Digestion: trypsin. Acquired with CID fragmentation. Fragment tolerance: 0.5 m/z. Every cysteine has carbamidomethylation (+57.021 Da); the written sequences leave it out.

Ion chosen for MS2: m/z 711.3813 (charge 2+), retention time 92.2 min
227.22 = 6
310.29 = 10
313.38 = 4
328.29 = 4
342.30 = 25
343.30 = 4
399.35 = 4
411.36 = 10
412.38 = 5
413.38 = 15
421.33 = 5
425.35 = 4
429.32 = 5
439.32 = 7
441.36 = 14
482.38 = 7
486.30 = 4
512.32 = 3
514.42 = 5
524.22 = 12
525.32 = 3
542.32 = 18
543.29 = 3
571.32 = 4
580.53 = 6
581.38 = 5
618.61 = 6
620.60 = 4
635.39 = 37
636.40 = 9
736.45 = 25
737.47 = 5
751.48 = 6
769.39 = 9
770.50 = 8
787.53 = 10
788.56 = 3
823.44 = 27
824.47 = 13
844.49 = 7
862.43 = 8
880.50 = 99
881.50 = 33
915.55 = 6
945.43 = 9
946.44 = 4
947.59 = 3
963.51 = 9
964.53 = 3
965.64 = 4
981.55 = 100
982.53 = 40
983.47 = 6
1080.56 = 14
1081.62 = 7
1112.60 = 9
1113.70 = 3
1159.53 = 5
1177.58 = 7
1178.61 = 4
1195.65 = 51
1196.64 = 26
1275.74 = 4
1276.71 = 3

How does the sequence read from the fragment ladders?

The neutral mass is 1420.748 Da for the 2+ precursor at m/z 711.3813.

y series read C-terminus first; origin at water plus a proton (19.018):
y2 310.29: +291.27 = a gap (could be C(+57.02) + M, or K/Q + Y, in either order)
y3 439.32: +129.03 = E
y5 635.39: +196.07 = a gap (could be P + V, in either order)
y6 736.45: +101.06 = T
y7 823.44: +86.99 = S
y8 880.50: +57.06 = G
y9 981.55: +101.05 = T
y10 1080.56: +99.01 = V
y11 1195.65: +115.09 = D
Last y ion to MH+: 226.11 = a gap (could be E + P, or L/I + L/I, in either order)

b series, read from the N-terminus, beginning at a proton (1.007):
b2 227.22: +226.21 = a gap (could be E + P, or L/I + L/I, in either order)
b3 342.30: +115.08 = D
b4 441.36: +99.06 = V
b5 542.32: +100.96 = T
b? 787.53: +245.21 = a gap (could be M + N, in either order)
b? 1112.60: +325.07 = unidentified residues
b? 1275.74: +163.14 = Y
Difference between MH+ less water and the last b ion: 128.00 = K/Q

The steps fix <226.21>DVTGST<196.07>EY(K/Q), where a mass stands for residues that they leave open.

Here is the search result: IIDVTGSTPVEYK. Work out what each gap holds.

226.21 Da is II, whose residues add up to 226.168.
196.07 Da is PV, whose residues add up to 196.121.
Total: 1420.745 Da calculated, 1420.748 Da from the precursor.

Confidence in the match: 0.99
Labelled peaks: y2 (310.29), y3 (439.32), y5 (635.39), y6 (736.45), y7 (823.44), y8 (880.50), y9 (981.55), y10 (1080.56), y11 (1195.65), b2 (227.22), b3 (342.30), b4 (441.36), b5 (542.32), b8 (787.53), b11 (1112.60), b12 (1275.74), y3-H2O (421.33), y8-H2O (862.43), y9-H2O (963.51), y11-H2O (1177.58), b5-H2O (524.22), b8-H2O (769.39), b10-H2O (965.64), a4 (413.38), a5 (514.42), b5 iso1 (543.29), y5 iso1 (636.40), y6 iso1 (737.47), b8 iso1 (788.56), y7 iso1 (824.47), y8 iso1 (881.50), y9 iso1 (982.53), y10 iso1 (1081.62), b11 iso1 (1113.70), y11 iso1 (1196.64), b12 iso1 (1276.71)